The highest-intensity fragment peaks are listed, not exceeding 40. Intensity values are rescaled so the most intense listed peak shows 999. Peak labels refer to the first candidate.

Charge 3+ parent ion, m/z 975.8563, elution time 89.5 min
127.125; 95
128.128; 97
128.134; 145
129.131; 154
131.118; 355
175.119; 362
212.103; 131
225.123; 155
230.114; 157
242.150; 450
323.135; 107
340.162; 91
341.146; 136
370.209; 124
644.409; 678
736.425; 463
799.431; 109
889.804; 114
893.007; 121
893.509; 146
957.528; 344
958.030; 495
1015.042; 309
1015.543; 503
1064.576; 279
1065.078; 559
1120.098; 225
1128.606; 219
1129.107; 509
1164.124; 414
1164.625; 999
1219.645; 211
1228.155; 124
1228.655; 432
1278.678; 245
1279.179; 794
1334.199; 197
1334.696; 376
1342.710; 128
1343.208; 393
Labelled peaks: 175.119 -> y1 +R, 644.409 -> y5, 736.425 -> y12++, 893.007 -> y15++ +VVD, 957.528 -> y16++ +E, 1015.042 -> y17++ +D, 1064.576 -> y18++ +V, 1128.606 -> y19++ +Q, 1164.124 -> y20++ +A, 1228.155 -> y21++ +Q, 1278.678 -> y22++ +T, 1342.710 -> y23++ +Q, 242.150 -> b2 +LQ, 370.209 -> b3 +Q, 1120.098 -> y19-NH3++, 1219.645 -> y21-NH3++, 1334.199 -> y23-NH3++, 225.123 -> b2-NH3, 212.103 -> int(QT-H2O), 230.114 -> int(QT), 893.509 -> y15++ 13C, 958.030 -> y16++ 13C, 1015.543 -> y17++ 13C, 1065.078 -> y18++ 13C, 1129.107 -> y19++ 13C, 1164.625 -> y20++ 13C, 1334.696 -> y23-NH3++ 13C, 1343.208 -> y23++ 13C
Candidate: LQQTQAQVDEVVDIMRVNVDKVLER
P(correct): 99%
Mods: none
Theoretical neutral mass: 2924.5390 Da
Precursor error: +2.8 ppm
Explained intensity: 78%
Bond coverage: 12 of 24
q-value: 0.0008
From protein: Vesicle-associated membrane protein 2 (Vamp2, P63044)
Residues: 32-56
Organism: Mus musculus
Order not fixed by the main ion series: L1-Q2, V11-D13, I14-D20, K21-E24

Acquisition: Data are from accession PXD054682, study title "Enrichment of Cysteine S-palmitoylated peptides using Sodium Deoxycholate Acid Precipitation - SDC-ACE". The study covers Acyrthosiphon pisum and Mus musculus. Sample details: material: tissue membrane protein fraction (pooled TMT mix of six tissues); tmt channels: kidney, heart, brain, liver, brown adipose tissue, white adipose tissue (2 replicates each), tissue mixture; extract: SDC-ACE enriched de-palmitoylated peptides; method: TMTpro labelling, high pH RP fractionation, Orbitrap Exploris 480, HCD; fraction: high pH fraction 03. Proteins were digested with trypsin. Peptides were fragmented with HCD.